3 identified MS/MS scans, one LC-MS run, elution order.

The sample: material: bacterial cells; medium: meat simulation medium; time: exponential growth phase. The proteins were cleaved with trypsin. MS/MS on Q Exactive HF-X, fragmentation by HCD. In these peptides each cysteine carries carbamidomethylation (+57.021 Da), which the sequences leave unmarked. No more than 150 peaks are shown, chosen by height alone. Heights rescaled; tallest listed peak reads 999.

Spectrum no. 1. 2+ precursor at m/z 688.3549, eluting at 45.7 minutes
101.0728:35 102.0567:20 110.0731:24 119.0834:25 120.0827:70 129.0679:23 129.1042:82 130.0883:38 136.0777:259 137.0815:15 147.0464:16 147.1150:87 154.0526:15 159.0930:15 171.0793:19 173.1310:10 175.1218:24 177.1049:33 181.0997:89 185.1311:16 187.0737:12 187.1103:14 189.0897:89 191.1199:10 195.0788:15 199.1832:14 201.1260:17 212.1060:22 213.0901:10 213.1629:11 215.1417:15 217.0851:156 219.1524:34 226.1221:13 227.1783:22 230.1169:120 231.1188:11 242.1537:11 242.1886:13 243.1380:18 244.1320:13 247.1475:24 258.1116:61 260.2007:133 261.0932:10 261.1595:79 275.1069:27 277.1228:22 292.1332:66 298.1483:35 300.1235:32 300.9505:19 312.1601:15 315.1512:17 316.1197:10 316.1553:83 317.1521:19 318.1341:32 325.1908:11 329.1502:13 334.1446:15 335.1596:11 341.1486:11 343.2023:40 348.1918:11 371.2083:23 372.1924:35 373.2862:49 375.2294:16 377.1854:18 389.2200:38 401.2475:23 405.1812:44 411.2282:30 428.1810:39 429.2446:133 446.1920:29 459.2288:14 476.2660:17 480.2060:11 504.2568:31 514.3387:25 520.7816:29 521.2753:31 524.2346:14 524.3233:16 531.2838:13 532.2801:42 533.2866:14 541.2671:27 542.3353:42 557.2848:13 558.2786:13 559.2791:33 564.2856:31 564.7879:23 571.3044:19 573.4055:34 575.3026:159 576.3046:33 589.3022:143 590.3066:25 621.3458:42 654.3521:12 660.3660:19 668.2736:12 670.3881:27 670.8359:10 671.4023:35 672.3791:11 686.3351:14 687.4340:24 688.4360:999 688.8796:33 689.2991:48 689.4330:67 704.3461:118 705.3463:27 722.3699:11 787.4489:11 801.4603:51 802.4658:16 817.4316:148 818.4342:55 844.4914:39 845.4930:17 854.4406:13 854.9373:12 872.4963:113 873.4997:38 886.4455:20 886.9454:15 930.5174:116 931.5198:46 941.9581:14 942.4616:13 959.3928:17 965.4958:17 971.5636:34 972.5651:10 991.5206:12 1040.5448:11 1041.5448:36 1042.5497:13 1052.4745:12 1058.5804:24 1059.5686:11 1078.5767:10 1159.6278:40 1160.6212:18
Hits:
1. SETQLLEWQNK, 0.99
Marked peaks:
imm Q	101.07
imm E	102.06
y1-H2O	129.10
y1-NH3	130.09
y1	147.12
imm W	159.09
a2	189.09
b2	217.09
y2-NH3	244.13
y2	261.16
b3-H2O	300.12
b3	318.13
int(TQL-H2O)	325.19
int(TQL)	343.20
y3-H2O	371.21
y3-NH3	372.19
y3	389.22
b4-H2O	428.18
b4	446.19
y8-NH3++	521.28
a5	531.28
b5-H2O	541.27
y4-NH3	558.28
b5	559.28
y4	575.30
y4 iso1	576.30
b6-H2O	654.35
y5-H2O	686.34
y5	704.35
y5 iso1	705.35
y6	817.43
y6 iso1	818.43
y7	930.52
y7 iso1	931.52
y8-NH3	1041.54
y8-NH3 iso1	1042.55
y8	1058.58
y9	1159.63
y9 iso1	1160.62
Probable co-eluting peptide: YQEAQHSDIM[+15.9949]GVLAEDIK (3+), giving y2 260.20, b2 292.13, y3 375.23, y8 844.49, b8 959.39, y9 991.52

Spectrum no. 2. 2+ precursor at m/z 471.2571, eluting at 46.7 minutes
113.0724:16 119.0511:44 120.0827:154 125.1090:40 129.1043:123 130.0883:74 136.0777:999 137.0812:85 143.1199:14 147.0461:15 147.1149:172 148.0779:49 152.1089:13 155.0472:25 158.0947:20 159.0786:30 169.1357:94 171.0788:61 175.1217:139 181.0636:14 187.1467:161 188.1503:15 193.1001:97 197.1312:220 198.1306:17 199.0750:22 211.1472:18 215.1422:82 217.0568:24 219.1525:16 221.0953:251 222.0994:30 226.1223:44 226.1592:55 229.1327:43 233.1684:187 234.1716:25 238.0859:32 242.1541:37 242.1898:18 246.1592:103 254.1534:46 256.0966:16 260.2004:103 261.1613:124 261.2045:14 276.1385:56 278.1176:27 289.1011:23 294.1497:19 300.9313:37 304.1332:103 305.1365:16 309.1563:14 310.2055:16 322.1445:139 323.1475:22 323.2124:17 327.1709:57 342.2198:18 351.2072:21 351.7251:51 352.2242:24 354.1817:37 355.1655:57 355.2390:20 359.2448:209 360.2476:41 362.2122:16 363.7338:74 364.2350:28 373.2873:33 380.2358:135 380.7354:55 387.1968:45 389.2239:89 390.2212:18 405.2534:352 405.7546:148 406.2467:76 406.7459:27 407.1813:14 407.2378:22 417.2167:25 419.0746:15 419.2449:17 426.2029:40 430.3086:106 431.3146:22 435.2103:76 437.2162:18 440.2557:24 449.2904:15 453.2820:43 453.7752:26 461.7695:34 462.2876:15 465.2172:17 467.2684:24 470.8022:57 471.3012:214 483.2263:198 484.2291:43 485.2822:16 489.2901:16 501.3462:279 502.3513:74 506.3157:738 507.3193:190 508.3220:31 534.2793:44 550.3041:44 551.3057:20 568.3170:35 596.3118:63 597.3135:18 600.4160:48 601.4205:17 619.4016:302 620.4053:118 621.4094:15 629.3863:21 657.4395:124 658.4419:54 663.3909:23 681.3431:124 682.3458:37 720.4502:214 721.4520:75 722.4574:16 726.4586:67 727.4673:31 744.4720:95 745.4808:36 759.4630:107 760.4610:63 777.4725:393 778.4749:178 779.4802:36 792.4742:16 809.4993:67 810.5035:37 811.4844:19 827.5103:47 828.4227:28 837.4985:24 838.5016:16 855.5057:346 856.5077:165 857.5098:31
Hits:
1. LFFVCQK, 0.90
Marked peaks:
imm F	120.08
y1-H2O	129.10
y1-NH3	130.09
y1	147.11
a2	233.17
a2 iso1	234.17
b2	261.16
a3	380.24
b3-H2O	390.22
y3	435.21
b4-H2O	489.29
y4	534.28
y5	681.34
y5 iso1	682.35
y6	828.42
Probable co-eluting peptide: YGTLFIAR (2+), giving y1 175.12, b2 221.10, y2 246.16, b3 322.14, y3 359.24, y4 506.32, y5 619.40, y6 720.45, y7 777.47

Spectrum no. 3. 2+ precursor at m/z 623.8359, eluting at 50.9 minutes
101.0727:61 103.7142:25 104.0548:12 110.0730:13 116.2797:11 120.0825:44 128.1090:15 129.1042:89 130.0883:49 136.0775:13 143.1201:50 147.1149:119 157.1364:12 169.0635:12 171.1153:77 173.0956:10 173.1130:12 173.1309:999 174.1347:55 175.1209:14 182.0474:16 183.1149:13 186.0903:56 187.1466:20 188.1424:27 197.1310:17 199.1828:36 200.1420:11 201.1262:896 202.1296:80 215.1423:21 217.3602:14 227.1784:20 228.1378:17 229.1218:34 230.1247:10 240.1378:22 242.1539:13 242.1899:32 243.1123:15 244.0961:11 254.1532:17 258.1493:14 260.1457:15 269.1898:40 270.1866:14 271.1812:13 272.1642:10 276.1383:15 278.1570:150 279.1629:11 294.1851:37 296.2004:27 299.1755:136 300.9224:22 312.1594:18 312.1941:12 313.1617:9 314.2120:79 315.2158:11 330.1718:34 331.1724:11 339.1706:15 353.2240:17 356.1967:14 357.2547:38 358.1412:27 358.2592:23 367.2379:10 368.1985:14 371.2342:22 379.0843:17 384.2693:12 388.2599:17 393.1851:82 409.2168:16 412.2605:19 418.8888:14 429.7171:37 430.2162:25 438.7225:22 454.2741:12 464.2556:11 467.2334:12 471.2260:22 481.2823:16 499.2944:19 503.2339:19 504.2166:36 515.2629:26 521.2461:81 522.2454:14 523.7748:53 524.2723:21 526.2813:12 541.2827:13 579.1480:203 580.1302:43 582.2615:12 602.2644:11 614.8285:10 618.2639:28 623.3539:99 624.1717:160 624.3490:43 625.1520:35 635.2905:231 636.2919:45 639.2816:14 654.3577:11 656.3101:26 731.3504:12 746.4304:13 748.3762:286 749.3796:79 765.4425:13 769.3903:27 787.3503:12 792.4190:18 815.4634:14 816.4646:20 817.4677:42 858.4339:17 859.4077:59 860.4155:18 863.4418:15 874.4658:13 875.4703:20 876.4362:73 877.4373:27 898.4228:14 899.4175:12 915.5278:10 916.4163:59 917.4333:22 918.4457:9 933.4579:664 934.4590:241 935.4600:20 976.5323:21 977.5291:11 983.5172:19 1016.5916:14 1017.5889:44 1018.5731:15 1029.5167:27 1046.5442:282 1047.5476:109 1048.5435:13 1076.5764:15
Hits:
1. SLLGQLNQDMK, 0.99
Marked peaks:
imm Q	101.07
imm M	104.05
y1-H2O	129.10
y1-NH3	130.09
int(LG-CO)	143.12
y1	147.11
int(LG)	171.12
a2	173.13
a2 iso1	174.13
b2-H2O	183.11
int(GQ)	186.09
int(LL-CO)	199.18
int(LN-CO)	200.14
b2	201.13
b2 iso1	202.13
int(LL)	227.18
int(LN)	228.14
int(QL)	242.15
int(NQ)	243.11
int(QD)	244.10
y2-H2O	260.15
y2	278.16
y2 iso1	279.16
b3-H2O	296.20
int(LGQ)	299.18
b3	314.21
b3 iso1	315.22
b4-H2O	353.22
int(QLN)	356.20
int(NQD)	358.14
b4	371.23
y3	393.19
int(LLGQ)	412.26
y7-H2O++	429.72
y7-H2O++ iso1	430.22
y7++	438.72
y8++	467.23
int(LNQD)	471.23
b5-H2O	481.28
b5	499.29
y4-H2O	503.23
y4-NH3	504.22
y9-NH3++	515.26
y4	521.25
y4 iso1	522.25
y9++	523.77
y9++ iso1	524.27
precursor-H2O++	614.83
y5-NH3	618.26
y5	635.29
y5 iso1	636.29
y6-NH3	731.35
y6	748.38
y6 iso1	749.38
y7-H2O	858.43
y7-NH3	859.41
y7-NH3 iso1	860.42
y7	876.44
y7 iso1	877.44
y8	933.46
y8 iso1	934.46
y8 iso2	935.46
y9-NH3	1029.52
y9	1046.54
y9 iso1	1047.55
y9 iso2	1048.54